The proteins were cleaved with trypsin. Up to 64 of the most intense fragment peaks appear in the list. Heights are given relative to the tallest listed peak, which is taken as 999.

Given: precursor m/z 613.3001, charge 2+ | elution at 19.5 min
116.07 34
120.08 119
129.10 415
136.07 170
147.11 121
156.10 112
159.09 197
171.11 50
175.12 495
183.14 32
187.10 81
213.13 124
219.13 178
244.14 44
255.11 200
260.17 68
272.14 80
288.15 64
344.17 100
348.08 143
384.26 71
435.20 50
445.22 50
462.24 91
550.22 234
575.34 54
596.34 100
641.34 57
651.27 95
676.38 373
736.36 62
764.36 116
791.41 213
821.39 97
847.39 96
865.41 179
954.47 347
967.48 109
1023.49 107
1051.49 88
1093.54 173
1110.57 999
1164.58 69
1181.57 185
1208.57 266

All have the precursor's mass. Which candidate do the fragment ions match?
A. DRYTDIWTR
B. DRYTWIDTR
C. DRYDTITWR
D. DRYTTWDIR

Final answer: C, DRYDTITWR. b and y ion matches: 11 for A, 7 for B, 14 for C and 7 for D.

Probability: 99%
Fragment assignments:
175.12  y1
462.24  y3
575.34  y4
676.38  y5
791.41  y6
954.47  y7
1110.57  y8
272.14  b2
435.20  b3
550.22  b4
651.27  b5
764.36  b6
865.41  b7
1051.49  b8
344.17  y2-NH3
445.22  y3-NH3
1093.54  y8-NH3
255.11  b2-NH3
847.39  b7-H2O
244.14  a2
736.36  a6
1023.49  a8
136.07  immonium Y
159.09  immonium W